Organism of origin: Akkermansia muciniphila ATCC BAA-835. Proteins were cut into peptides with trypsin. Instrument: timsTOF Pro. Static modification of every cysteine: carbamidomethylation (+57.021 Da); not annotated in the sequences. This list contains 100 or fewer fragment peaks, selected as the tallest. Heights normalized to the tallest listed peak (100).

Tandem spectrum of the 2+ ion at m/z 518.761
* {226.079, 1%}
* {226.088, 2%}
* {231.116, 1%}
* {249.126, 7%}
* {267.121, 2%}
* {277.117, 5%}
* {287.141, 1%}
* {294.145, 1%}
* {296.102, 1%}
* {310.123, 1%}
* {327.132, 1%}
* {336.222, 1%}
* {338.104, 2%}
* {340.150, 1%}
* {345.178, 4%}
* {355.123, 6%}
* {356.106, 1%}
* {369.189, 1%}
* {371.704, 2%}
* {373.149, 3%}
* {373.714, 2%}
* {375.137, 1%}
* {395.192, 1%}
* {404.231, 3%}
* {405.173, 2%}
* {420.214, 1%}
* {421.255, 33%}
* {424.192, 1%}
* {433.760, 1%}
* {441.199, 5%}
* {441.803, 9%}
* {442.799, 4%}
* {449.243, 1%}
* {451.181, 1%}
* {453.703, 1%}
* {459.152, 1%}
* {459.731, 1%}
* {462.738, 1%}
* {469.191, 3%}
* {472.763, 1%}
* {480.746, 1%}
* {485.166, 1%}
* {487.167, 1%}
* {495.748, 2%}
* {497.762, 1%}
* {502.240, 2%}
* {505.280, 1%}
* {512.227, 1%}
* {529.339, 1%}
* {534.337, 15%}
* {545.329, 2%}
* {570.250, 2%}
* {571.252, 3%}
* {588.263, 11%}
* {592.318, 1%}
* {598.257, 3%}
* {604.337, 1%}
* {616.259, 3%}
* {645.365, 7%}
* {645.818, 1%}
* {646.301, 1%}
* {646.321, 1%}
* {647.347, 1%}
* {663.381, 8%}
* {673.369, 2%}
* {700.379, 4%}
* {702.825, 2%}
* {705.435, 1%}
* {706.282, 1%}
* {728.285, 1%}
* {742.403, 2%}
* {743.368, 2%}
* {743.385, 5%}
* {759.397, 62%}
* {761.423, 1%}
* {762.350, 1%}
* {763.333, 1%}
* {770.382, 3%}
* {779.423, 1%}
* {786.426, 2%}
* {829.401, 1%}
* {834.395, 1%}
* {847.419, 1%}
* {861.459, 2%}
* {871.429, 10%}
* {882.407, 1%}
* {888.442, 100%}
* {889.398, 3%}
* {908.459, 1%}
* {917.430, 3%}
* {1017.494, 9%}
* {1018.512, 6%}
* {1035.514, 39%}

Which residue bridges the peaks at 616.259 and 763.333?
The distance between the peaks is 147.074, which fits the residue mass of phenylalanine (F), 147.068.

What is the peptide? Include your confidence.
FEN[-17.0265]ELFVR
Probability correct: 0.90

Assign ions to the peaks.
421.255 y3 | 534.337 y4 | 663.381 y5 | 277.117 b2 | 616.259 b5 | 763.333 b6 | 404.231 y3-17 | 645.365 y5-18 | 743.368 y6-17 | 871.429 y7-18 | 485.166 b4-18 | 588.263 a5 | 340.150 internal-N[-17.0265]EL | 356.106 internal-EN[-17.0265]E | 469.191 internal-EN[-17.0265]EL

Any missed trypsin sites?
Missed sites: 0.

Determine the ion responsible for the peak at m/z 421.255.
m/z 421.255 is identified as y3, representing the last 3 residues (FVR), charge 1+.

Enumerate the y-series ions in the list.
y3, y4 and y5.